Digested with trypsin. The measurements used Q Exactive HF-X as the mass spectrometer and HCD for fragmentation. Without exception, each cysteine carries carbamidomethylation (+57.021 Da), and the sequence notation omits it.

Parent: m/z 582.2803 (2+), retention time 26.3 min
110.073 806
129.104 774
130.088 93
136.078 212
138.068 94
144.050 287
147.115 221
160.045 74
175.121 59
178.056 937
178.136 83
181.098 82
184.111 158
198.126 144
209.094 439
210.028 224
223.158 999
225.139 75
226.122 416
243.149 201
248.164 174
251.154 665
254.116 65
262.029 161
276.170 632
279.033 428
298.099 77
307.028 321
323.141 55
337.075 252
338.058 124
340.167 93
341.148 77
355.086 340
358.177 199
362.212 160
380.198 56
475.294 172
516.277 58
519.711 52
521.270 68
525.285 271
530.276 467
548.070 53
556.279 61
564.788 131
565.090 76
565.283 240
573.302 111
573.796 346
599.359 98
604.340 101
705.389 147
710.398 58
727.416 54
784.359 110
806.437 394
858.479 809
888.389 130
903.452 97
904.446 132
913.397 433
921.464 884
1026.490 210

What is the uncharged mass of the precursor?
Using (m/z − 1.00728) × 2, the mass is 1162.546 Da.

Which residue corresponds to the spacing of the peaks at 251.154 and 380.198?
The distance between the peaks is 129.044, which fits the residue mass of glutamate (E), 129.043.

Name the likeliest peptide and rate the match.
HIEYETDTR
Estimated probability: 0.98
Alternative assignments: nothing close

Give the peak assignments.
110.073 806 immonium H
129.104 774 ?
130.088 93 ?
136.078 212 immonium Y
138.068 94 ?
144.050 287 ?
147.115 221 ?
160.045 74 ?
175.121 59 y_1
178.056 937 ?
178.136 83 ?
181.098 82 ?
184.111 158 ?
198.126 144 ?
209.094 439 ?
210.028 224 ?
223.158 999 a_2
225.139 75 ?
226.122 416 ?
243.149 201 ?
248.164 174 ?
251.154 665 b_2
254.116 65 ?
262.029 161 ?
276.170 632 y_2
279.033 428 ?
298.099 77 ?
307.028 321 ?
323.141 55 ?
337.075 252 ?
338.058 124 ?
340.167 93 ?
341.148 77 ?
355.086 340 ?
358.177 199 ?
362.212 160 ?
380.198 56 b_3
475.294 172 ?
516.277 58 ?
519.711 52 ?
521.270 68 ?
525.285 271 ?
530.276 467 ?
548.070 53 ?
556.279 61 ?
564.788 131 ?
565.090 76 ?
565.283 240 ?
573.302 111 ?
573.796 346 ?
599.359 98 ?
604.340 101 ?
705.389 147 ?
710.398 58 ?
727.416 54 ?
784.359 110 y_6
806.437 394 ?
858.479 809 ?
888.389 130 b_7
903.452 97 ?
904.446 132 ?
913.397 433 y_7
921.464 884 ?
1026.490 210 y_8

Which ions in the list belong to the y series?
y1, y2, y6, y7 and y8.